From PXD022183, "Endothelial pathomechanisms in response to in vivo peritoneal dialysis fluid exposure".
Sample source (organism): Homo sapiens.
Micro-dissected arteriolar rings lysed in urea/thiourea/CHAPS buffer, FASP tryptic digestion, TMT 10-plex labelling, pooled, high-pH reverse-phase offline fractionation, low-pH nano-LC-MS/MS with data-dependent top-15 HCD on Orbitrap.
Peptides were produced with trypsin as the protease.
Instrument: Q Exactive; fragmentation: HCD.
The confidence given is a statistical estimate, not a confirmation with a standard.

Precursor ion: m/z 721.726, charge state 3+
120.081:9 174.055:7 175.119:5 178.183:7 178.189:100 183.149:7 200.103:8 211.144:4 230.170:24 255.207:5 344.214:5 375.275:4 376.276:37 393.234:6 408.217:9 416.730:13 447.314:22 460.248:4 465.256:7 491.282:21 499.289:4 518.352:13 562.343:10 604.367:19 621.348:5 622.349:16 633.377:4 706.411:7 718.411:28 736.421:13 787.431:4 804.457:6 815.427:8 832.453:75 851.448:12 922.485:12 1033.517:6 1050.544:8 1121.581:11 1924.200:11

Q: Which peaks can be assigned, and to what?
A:
120.081: immonium F
183.149: int(PL-CO)
200.103: int(AQ)
211.144: int(PL)
230.170: tag ion
344.214: b1
376.276: y1
447.314: y2
491.282: b2
518.352: y3
604.367: b3
718.411: b4
736.421: y4
804.457: a5
815.427: b5-NH3
832.453: b5
851.448: y5
922.485: y6
1033.517: y7-NH3
1050.544: y7
1121.581: y8

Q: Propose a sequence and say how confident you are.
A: (+229.16)-NFINNPLAQADW(+31.99)AAK(+229.16)
Match confidence: good

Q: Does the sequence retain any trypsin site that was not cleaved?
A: None were missed.